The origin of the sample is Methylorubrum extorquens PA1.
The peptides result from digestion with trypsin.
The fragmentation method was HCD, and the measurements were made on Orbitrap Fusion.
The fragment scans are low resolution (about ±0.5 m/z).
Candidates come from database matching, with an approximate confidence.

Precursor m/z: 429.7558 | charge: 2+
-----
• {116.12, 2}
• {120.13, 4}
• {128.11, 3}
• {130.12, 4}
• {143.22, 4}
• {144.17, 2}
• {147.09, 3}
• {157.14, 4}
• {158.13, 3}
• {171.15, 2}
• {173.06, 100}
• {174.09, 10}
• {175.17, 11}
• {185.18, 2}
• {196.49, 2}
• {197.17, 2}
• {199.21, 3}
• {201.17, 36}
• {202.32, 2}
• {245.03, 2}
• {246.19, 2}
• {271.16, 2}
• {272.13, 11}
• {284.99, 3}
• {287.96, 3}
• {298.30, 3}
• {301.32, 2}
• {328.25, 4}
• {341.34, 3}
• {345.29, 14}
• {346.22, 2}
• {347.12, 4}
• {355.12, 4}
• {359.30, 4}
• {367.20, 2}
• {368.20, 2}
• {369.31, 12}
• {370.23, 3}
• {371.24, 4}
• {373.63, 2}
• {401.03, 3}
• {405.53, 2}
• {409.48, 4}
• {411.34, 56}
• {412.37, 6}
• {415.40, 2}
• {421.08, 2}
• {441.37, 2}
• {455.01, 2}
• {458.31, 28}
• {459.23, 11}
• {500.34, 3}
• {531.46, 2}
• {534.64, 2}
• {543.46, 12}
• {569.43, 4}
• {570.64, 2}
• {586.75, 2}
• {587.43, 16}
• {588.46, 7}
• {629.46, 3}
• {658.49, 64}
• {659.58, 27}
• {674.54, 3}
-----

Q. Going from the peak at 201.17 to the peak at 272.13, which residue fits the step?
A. The gap equals 70.96 and corresponds to alanine (A), which has a residue mass of 71.04.

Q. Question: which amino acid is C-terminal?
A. It is arginine (R).

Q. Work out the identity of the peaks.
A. y1-H2O 157.14 | a2 173.06 | y1 175.17 | b2 201.17 | b3 272.13 | y3-NH3 328.25 | y3 345.29 | y4-NH3 441.37 | y4 458.31 | y4+i 459.23 | y5-H2O 569.43 | y5 587.43 | y5+i 588.46 | y6 658.49 | y6+i 659.58

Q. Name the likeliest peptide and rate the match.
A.
* SLAEIGIR (confident, 99%)

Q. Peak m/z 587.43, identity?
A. The signal at m/z 587.43 corresponds to y5, namely the last 5 residues (EIGIR), charge 1+.

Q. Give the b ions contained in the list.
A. b2 and b3.

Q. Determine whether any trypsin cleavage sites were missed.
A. None were missed.

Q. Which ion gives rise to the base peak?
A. The peak at m/z 173.06 is assigned to a2, which represents the first 2 residues (SL), charge 1+, minus CO.